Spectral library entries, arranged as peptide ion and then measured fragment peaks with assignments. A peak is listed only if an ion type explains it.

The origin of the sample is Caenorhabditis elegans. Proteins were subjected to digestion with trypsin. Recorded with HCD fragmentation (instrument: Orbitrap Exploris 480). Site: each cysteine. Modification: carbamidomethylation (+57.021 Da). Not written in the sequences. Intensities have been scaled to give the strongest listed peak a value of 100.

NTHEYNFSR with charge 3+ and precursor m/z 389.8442
120.080 100 Imm-F
136.075 58 Imm-Y
158.092 9 y1-NH3
175.118 56 y1
235.105 7 int(FS)
239.112 9 int(TH)
262.149 53 y2
409.217 39 y3
482.194 6 b4
506.232 17 y4-NH3
815.365 10 y6
Estimated probability: 99%

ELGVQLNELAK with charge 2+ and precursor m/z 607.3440
129.102 69 y1-H2O
147.112 18 y1
157.096 9 int(GV)
200.138 18 y2-H2O
215.138 100 a2
218.149 20 y2
225.122 34 b2-H2O
228.133 10 int(VQ)
243.132 21 b2
244.090 7 int(NE)
282.142 7 b3-H2O
285.153 10 int(GVQ)
300.153 18 b3
331.231 9 y3
357.174 12 int(LNE)
371.224 7 a4
381.211 16 b4-H2O
399.227 13 b4
460.271 11 y4
574.315 29 y5
687.402 50 y6
797.446 11 y7-H2O
798.433 45 y7-NH3
815.455 76 y7
914.527 10 y8
971.548 69 y9
Estimated probability: 99%

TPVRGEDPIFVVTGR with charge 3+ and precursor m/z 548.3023
120.080 54 Imm-F
175.118 20 y1
201.122 28 int(VT)
219.148 21 int(FV-CO)
247.143 8 int(FV)
333.186 18 y3
378.184 16 b7^2
426.711 21 b8^2
432.255 49 y4
531.322 41 y5
678.389 100 y6
737.356 11 b7-H2O
755.364 45 b7
852.419 25 b8
965.494 20 b9
Estimated probability: 99%